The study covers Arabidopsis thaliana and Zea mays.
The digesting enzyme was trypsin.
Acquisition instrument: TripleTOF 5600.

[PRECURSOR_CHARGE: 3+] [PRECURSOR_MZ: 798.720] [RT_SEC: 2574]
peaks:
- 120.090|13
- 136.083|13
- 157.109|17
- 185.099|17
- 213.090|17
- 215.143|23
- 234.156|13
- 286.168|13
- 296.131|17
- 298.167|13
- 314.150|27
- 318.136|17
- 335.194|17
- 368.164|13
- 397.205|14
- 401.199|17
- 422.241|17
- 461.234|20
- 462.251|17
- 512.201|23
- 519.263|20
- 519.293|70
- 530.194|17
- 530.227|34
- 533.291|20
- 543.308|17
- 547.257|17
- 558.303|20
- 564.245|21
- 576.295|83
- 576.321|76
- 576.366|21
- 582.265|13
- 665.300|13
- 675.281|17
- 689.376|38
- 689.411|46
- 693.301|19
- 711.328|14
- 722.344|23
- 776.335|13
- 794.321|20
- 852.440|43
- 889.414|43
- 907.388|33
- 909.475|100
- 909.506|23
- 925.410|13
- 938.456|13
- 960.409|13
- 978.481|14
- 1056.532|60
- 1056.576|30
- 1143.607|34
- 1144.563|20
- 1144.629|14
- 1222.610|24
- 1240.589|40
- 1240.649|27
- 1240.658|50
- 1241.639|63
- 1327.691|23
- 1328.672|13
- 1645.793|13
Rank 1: ETTDTYTIAASPSFGYLGPSTSK 99%
Modifications: none; Intensity explained: 38%; Bond coverage: 12 of 22; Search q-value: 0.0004; Precursor neutral mass: 2393.138 Da
Fragment annotation: 335.194: y3+ | 422.241: y4+ | 519.263: y5+ | 576.295: y6+ | 689.376: y7+ | 852.440: y8+ | 909.475: y9+ | 1056.532: y10+ | 1143.607: y11+ | 1240.649: y12+ | 1327.691: y13+ | 925.410: b8+ | 558.303: y6-H2O+ | 1222.610: y12-H2O+ | 213.090: b2-H2O+ | 530.194: b5-H2O+ | 794.321: b7-H2O+ | 907.388: b8-H2O+ | 368.164: int(FGY) | 1144.629: y11+ isotope